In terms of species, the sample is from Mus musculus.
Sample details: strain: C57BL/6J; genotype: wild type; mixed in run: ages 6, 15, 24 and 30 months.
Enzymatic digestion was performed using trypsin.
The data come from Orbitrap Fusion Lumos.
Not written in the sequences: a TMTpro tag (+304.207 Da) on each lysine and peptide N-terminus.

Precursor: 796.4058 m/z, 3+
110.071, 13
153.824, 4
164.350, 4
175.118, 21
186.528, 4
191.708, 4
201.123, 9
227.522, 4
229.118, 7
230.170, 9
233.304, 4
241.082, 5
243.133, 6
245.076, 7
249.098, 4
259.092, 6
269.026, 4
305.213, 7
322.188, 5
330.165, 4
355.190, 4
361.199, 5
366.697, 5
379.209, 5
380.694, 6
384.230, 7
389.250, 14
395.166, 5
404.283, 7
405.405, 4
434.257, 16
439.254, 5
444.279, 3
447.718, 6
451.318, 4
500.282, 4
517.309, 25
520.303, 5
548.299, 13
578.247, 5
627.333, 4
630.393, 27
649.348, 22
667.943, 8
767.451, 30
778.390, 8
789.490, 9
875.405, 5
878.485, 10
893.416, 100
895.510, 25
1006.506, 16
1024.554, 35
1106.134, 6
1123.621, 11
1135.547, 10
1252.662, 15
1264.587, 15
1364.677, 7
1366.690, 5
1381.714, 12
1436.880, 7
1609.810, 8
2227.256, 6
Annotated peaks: 893.416 (b5), 1024.554 (y8), 767.451 (y6), 630.393 (y5), 517.309 (y4), 895.510 (y7), 649.348 (b3), 175.118 (y1), 434.257 (b1), 1006.506 (b6), 1252.662 (y10), 1264.587 (b8), 389.250 (y3), 548.299 (b2), 110.071 (imm. H), 1381.714 (y11), 1123.621 (y9), 1135.547 (b7), 878.485 (y7-NH3), 201.123 (internal DI-CO), 778.390 (b4), 1609.810 (y13), 384.230 (y6^2), 305.213 (intact tag), 229.118 (internal DI), 245.076 (internal ED), 1364.677 (y11-NH3), 243.133 (internal IE), 259.092 (internal EE), 439.254 (y7-H2O^2), 875.405 (b5-H2O), 520.303 (a2), 379.209 (internal QHI), 241.082 (internal EE-H2O), 395.166 (internal EQH), 500.282 (y4-NH3)
Best hit: ENTEDIEEVEQHIQTIR [0.99]
Precursor mass error: +0.8 ppm
Source protein: Lysosomal cobalamin transport escort protein LMBD1 (Lmbrd1, Q8K0B2)
Location: 233-249
Protein's organism: Mus musculus
Measured neutral mass: 2386.196 Da
Cleavage: one end was not made by the enzyme